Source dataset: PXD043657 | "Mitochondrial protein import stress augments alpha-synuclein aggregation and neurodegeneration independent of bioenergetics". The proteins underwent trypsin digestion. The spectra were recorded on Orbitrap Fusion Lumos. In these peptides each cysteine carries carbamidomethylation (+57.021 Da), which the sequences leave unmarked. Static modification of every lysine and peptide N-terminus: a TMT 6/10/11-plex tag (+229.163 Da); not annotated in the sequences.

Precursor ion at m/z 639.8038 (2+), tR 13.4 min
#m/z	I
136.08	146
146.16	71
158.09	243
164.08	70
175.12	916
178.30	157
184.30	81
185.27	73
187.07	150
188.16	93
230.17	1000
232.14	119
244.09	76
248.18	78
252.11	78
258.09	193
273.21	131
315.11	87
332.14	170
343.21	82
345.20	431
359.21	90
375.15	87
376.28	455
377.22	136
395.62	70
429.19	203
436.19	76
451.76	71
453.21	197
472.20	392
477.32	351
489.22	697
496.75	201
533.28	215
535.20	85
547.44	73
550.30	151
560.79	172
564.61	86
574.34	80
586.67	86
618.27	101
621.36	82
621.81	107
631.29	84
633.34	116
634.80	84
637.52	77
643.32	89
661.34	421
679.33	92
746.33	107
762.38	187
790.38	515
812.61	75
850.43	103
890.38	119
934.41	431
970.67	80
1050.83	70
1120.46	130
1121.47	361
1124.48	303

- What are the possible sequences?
  DTSQEPCGR
Estimated probability: 99%
Competing matches: nothing close

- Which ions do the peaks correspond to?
  158.09 [y1-NH3], 175.12 [y1], 230.17 [cleaved tag], 232.14 [y2], 315.11 [int. PCG], 345.20 [b1], 375.15 [y3-NH3], 472.20 [y4-NH3], 489.22 [y4], 533.28 [b3], 618.27 [y5], 631.29 [precursor-NH3^2], 633.34 [a4], 643.32 [b4-H2O], 661.34 [b4], 746.33 [y6], 762.38 [a5], 790.38 [b5], 934.41 [y8]

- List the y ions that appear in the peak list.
  y1, y2, y4, y5, y6 and y8.